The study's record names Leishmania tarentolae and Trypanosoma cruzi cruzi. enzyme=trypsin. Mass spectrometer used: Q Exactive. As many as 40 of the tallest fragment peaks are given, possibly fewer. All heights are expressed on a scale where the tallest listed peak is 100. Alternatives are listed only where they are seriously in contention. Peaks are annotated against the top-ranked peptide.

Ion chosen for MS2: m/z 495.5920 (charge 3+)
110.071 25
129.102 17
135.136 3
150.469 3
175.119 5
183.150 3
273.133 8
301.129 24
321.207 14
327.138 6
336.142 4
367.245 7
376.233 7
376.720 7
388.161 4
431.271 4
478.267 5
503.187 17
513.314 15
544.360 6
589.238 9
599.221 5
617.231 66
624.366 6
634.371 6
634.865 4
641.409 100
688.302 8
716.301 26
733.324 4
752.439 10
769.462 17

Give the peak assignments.
y3 431.271
y4 544.360
y5 641.409
y5++ 321.207
y6 769.462
b2 301.129
b3 388.161
b4 503.187
b5 617.231
b6 716.301
y1-H2O 129.102
y6-NH3 752.439
y6-NH3++ 376.720
b5-H2O 599.221
a2 273.133
a5 589.238
a6 688.302
int(PLR) 367.245
imm. H 110.071

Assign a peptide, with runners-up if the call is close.
HYSDNVQPLRQK (0.99)

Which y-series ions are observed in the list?
y3, y4, y5 and y6.